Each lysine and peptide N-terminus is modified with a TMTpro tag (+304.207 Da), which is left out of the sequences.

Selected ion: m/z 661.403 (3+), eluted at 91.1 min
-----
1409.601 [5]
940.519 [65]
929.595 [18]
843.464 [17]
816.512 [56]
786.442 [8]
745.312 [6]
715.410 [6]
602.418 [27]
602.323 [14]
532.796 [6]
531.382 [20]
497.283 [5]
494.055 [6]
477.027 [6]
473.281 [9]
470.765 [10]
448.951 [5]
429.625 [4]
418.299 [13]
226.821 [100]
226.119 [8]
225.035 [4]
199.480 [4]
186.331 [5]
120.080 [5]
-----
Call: LIAVDLLPGAIEVAQR [0.99]
Modified residues: only the fixed ones
Intensity explained: 63%
Backbone bonds with an ion: 11 of 15
Protein's organism: Bdellovibrio bacteriovorus
Neutral mass: 1981.187 Da
Peak identities:
mz,ion
226.119,int(PGA)
418.299,b1
470.765,y9(2+)
473.281,y4
531.382,b2
602.323,y5
602.418,b3
715.410,y6
786.442,y7
816.512,b5
843.464,y8
929.595,b6
940.519,y9

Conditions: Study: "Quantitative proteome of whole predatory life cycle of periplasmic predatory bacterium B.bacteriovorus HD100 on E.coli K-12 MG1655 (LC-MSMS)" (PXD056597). Material from Bdellovibrio bacteriovorus HD100 was analysed. Sample details: strain: HD100 and K-12 MG1655; material: cell pellet; genotype: wild type; medium: Ca/HEPES buffer. Proteins were cut into peptides with trypsin. What were the spectra measured on? Orbitrap Fusion Lumos.